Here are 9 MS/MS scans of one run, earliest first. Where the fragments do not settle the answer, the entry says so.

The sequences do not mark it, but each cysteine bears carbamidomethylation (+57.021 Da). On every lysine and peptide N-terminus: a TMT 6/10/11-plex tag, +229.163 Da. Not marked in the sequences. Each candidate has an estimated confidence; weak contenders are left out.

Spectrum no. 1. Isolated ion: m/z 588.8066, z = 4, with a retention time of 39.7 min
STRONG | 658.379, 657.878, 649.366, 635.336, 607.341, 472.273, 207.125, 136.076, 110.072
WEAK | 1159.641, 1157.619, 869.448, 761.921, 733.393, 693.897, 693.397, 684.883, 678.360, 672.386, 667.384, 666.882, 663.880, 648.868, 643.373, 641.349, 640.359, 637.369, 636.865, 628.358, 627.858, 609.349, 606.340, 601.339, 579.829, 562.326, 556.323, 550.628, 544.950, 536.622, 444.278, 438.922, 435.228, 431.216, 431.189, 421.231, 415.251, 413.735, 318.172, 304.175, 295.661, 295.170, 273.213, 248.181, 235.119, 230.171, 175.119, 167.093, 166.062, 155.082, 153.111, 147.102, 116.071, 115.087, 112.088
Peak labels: 175.119 y1 | 415.251 b2 | 472.273 b3 | 635.336 b4 | 869.448 b6 | 435.228 b6++ | 609.349 y10-H3PO4++ | 657.878 y11-H3PO4++ | 693.397 y12-H3PO4++ | 761.921 y13-H3PO4++ | 273.213 a1 | 444.278 a3 | 607.341 a4 | 155.082 int PG | 207.125 int PH-CO | 235.119 int PH | 110.072 Imm-H | 112.088 Imm-R-NH3 | 136.076 Imm-Y | 230.171 tag ion | 658.379 y11-H3PO4++ isotope
Rank 1: ANGYPHAPGGSTRGS(ph)TKR
ID confidence: 30%
Close rivals: ANGYPHAPGGS(ph)TRGSTKR, 25%; ANGYPHAPGGSTRGST(ph)KR, 20%; ANGYPHAPGGST(ph)RGSTKR, 20%
Same sequence; the site is what is uncertain.

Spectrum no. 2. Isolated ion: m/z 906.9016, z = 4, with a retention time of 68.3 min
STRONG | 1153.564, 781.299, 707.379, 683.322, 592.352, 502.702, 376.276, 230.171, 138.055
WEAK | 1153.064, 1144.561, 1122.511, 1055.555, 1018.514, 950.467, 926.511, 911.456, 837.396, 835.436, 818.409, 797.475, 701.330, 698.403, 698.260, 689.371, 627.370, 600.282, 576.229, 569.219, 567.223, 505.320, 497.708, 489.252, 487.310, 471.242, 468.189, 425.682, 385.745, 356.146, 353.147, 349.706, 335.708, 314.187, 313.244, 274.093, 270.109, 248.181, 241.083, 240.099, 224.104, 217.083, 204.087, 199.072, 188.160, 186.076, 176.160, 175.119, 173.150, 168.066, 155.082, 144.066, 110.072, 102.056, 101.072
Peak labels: 376.276 y1 | 505.320 y2 | 592.352 y3 | 707.379 y4 | 835.436 y5 | 950.467 y6 | 1122.511 y8 | 1018.514 y14++ | 1153.064 y17++ | 569.219 b3 | 698.260 b4 | 487.310 y2-H2O | 689.371 y4-H2O | 818.409 y5-NH3 | 1144.561 y17-NH3++ | 471.242 b3-H3PO4 | 600.282 b4-H3PO4 | 781.299 b5-H3PO4 | 270.109 int PGD | 627.370 int PGDK | 698.403 int PGDKA | 797.475 int PGDKAV | 101.072 Imm-Q | 102.056 Imm-E | 230.171 tag ion | 1153.564 y17++ isotope
Rank 1: S(ph)GDET(ph)PGSEAPGDKAVEEQGDDQDSEK
ID confidence: 80%
Close rivals: S(ph)GDETPGS(ph)EAPGDKAVEEQGDDQDSEK, 5%
Same sequence; the site is what is uncertain.

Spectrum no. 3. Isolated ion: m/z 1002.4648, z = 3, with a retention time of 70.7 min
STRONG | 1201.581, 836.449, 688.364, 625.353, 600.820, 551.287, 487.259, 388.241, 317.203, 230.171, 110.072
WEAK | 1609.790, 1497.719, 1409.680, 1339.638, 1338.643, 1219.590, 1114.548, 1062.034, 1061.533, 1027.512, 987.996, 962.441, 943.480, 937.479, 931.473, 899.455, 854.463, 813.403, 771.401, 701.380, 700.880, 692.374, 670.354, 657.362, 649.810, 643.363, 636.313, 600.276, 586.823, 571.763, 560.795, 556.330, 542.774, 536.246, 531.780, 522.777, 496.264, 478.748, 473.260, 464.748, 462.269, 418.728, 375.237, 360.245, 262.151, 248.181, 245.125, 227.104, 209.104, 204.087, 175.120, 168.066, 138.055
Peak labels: 175.120 y1 | 262.151 y2 | 375.237 y3 | 462.269 y4 | 688.364 y6 | 317.203 b1 | 388.241 b2 | 556.330 b4 | 536.246 b8++ | 571.763 b9++ | 600.276 b10++ | 649.810 b11++ | 245.125 y2-NH3 | 670.354 y6-H2O | 771.401 y7-H3PO4 | 899.455 y8-H3PO4 | 1027.512 y10-H3PO4 | 1114.548 y11-H3PO4 | 1201.581 y12-H3PO4 | 1338.643 y13-H3PO4 | 1409.680 y14-H3PO4 | 1609.790 y16-H3PO4 | 625.353 b5-H3PO4 | 836.449 b7-H3PO4 | 487.259 b8-H3PO4++ | 522.777 b9-H3PO4++ | 551.287 b10-H3PO4++ | 600.820 b11-H3PO4++ | 657.362 b12-H3PO4++ | 700.880 b13-H3PO4++ | 360.245 a2 | 209.104 int HA | 227.104 int PE | 110.072 Imm-H | 230.171 tag ion | 701.380 b13-H3PO4++ isotope | 1339.638 y13-H3PO4 isotope
Rank 1: SAPAS(ph)PNHAGVLSAHSSGAQT(ph)PESLSR
ID confidence: 99%
Close rivals: none found
Calculated mass: 3004.3644 Da

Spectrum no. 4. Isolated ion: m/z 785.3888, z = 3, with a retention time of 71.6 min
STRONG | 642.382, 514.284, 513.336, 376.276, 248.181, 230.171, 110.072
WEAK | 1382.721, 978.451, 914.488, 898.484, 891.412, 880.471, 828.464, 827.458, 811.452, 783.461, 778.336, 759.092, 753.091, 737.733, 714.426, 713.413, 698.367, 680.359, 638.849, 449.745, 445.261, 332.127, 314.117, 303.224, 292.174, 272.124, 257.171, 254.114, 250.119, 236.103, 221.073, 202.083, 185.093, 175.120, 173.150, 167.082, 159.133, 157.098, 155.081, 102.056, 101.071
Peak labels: 376.276 y1 | 513.336 y2 | 257.171 y2++ | 642.382 y3 | 713.413 y4 | 827.458 y5 | 914.488 y6 | 514.284 y7++ | 445.261 b2 | 698.367 b5-H3PO4 | 778.336 b5-H2O | 811.452 b6-H3PO4 | 891.412 b6-H2O | 898.484 b7-H3PO4 | 978.451 b7-H2O | 303.224 a1 | 157.098 int PS-CO | 167.082 int PS-H2O | 185.093 int PS | 202.083 int SN | 254.114 int SPS-H2O | 272.124 int SPS | 314.117 int PSM(ox)-H2O | 332.127 int PSM(ox) | 102.056 Imm-E | 110.072 Imm-H | 230.171 tag ion | 828.464 y5 isotope
Rank 1: TNS(ph)PSISPSM(ox)LSNAEHK
ID confidence: 95%
Close rivals: none found
Calculated mass: 2353.1391 Da
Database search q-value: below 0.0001

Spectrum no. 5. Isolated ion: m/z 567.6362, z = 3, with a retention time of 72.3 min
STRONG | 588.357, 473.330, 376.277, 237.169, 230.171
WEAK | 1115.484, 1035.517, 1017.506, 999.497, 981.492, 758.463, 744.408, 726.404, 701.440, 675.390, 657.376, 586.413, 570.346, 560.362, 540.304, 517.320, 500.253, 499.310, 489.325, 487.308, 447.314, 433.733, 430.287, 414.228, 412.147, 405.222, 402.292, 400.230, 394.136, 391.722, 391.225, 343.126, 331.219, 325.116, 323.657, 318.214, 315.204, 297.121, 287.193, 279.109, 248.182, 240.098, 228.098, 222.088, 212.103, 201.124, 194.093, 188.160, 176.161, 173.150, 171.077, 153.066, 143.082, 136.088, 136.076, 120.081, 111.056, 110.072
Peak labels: 376.277 y1 | 473.330 y2 | 237.169 y2++ | 586.413 y3 | 701.440 y4 | 758.463 y5 | 331.219 b1 | 430.287 b2 | 517.320 b3 | 588.357 b4 | 675.390 b5 | 1115.484 b9 | 499.310 b3-H2O | 570.346 b4-H2O | 657.376 b5-H2O | 744.408 b6-H3PO4 | 1017.506 b9-H3PO4 | 402.292 a2 | 489.325 a3 | 560.362 a4 | 230.171 tag ion
Rank 1: TVSASS(ph)TGDLPK
ID confidence: 75%
Close rivals: TVSASST(ph)GDLPK, 20%
Same sequence; the site is what is uncertain.

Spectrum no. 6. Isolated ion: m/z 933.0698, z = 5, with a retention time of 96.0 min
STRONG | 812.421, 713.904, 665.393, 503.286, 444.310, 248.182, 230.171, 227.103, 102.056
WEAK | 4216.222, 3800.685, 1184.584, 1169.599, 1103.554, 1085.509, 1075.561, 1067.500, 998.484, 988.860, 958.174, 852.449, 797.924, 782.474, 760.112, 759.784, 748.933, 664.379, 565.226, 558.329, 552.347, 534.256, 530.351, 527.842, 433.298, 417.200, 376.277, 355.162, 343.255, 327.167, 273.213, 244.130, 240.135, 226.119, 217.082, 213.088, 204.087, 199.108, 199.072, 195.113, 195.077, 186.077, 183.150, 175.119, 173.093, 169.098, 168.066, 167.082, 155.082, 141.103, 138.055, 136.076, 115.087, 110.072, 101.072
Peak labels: 376.277 y1 | 433.298 y2 | 530.351 y3 | 444.310 y4++ | 552.347 y6++ | 665.393 y8++ | 343.255 b1 | 503.286 b2 | 812.421 b5 | 998.484 b7 | 1085.509 b8 | 1184.584 b9 | 1067.500 b8-H2O | 355.162 int EPQ | 417.200 int SSEL | 782.474 int PQKQA | 101.072 Imm-Q | 102.056 Imm-E | 230.171 tag ion
Rank 1: LCPPDGESVSSELAEENNEPQKQAPS(ph)PETDKPGK
ID confidence: 60%
Close rivals: LCPPDGESVS(ph)SELAEENNEPQKQAPSPETDKPGK, 15%; LCPPDGESVSS(ph)ELAEENNEPQKQAPSPETDKPGK, 15%
Same sequence; the site is what is uncertain.

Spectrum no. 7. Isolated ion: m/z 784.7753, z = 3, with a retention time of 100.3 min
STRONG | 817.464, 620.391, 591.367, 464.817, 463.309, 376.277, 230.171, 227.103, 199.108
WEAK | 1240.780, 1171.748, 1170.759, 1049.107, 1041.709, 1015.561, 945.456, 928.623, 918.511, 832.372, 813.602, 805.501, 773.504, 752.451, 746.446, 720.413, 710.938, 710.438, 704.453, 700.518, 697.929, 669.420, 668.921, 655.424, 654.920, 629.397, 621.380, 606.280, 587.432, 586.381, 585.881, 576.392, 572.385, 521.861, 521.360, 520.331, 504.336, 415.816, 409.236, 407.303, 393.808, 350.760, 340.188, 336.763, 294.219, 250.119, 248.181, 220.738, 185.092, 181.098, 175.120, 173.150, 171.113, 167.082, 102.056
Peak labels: 376.277 y1 | 504.336 y2 | 591.367 y3 | 720.413 y4 | 817.464 y5 | 409.236 y5++ | 918.511 y6 | 1015.561 y7 | 587.432 b1 | 294.219 b1++ | 700.518 b2 | 350.760 b2++ | 813.602 b3 | 407.303 b3++ | 928.623 b4 | 464.817 b4++ | 1041.709 b5 | 521.360 b5++ | 1170.759 b6 | 585.881 b6++ | 620.391 b7-H3PO4++ | 668.921 b8-H3PO4++ | 171.113 int PT-CO | 181.098 int PT-H2O | 199.108 int PT | 227.103 int PE | 102.056 Imm-E | 230.171 tag ion | 521.861 b5++ isotope | 586.381 b6++ isotope
Rank 1: KLIDLES(ph)PTPESQK
ID confidence: 99%
Close rivals: none found
Calculated mass: 2351.2958 Da
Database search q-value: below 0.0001

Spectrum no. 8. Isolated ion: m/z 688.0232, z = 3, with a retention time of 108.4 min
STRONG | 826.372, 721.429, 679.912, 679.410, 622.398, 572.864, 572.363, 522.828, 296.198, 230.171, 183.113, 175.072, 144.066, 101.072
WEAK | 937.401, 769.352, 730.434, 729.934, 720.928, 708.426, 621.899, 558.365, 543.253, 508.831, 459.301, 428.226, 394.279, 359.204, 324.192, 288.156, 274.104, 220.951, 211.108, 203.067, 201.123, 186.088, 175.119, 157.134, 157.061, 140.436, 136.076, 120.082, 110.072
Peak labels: 394.279 b3++ | 522.828 b5++ | 572.363 b6++ | 621.899 b7++ | 679.410 b8++ | 729.934 b9++ | 175.072 y2-H3PO4 | 288.156 y3-H3PO4 | 720.928 b9-H2O++ | 721.429 b9-NH3++ | 101.072 Imm-Q | 230.171 tag ion | 572.864 b6++ isotope | 622.398 b7++ isotope
Rank 1: SKLEQVVDTM(ox)ALS(ph)S
ID confidence: 85%
Close rivals: SKLEQVVDT(ph)M(ox)ALSS, 10%
Same sequence; the site is what is uncertain.
Calculated mass: 2061.0471 Da
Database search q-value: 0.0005

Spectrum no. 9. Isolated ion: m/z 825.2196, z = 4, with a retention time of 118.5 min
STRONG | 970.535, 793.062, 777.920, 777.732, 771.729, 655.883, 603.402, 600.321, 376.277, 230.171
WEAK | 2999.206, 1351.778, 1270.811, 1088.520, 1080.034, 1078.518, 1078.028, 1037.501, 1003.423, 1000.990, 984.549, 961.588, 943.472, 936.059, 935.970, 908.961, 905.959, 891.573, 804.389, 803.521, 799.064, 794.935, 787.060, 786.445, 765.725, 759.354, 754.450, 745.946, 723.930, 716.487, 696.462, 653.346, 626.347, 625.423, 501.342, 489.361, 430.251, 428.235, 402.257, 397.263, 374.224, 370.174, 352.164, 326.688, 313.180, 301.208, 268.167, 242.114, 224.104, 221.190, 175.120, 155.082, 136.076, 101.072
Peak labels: 376.277 y1 | 489.361 y2 | 603.402 y3 | 716.487 y4 | 803.521 y5 | 961.588 y7 | 301.208 b1 | 430.251 b2 | 1088.520 b8 | 984.549 b15++ | 600.321 b4-H3PO4 | 224.104 int PGS-H2O | 242.114 int PGS | 268.167 int PVA | 370.174 int PGSQ | 625.423 int AKPV | 696.462 int PVAAK | 101.072 Imm-Q | 230.171 tag ion
Rank 1: AETS(ph)PPPVAAKPVALPGSQGTSLNLK
ID confidence: 75%
Close rivals: AET(ph)SPPPVAAKPVALPGSQGTSLNLK, 10%
Same sequence; the site is what is uncertain.

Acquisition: Taxonomy: Mus musculus. Phosphoproteomics of mouse models of neurodegeneration (CK-p25, 5XFAD, Tau P301S) in hippocampus and cortex, compared with wild-type or control mice. TMT-multiplexed peptides were enriched for phosphotyrosine, MAPK/CDK substrate motifs or global phosphopeptides. Urea lysis, trypsin digestion, TMT 6/10-plex labelling, pTyr IP plus IMAC, pSer/pThr motif IP, high-pH fractionation, Fe-NTA; nanoLC-MS/MS on Q Exactive Plus/HF-X Orbitrap, HCD. The sample: method: TMT labelled, phosphopeptide enrichment, LC-MS/MS. The proteins were cleaved with trypsin. The method of fragmentation was HCD.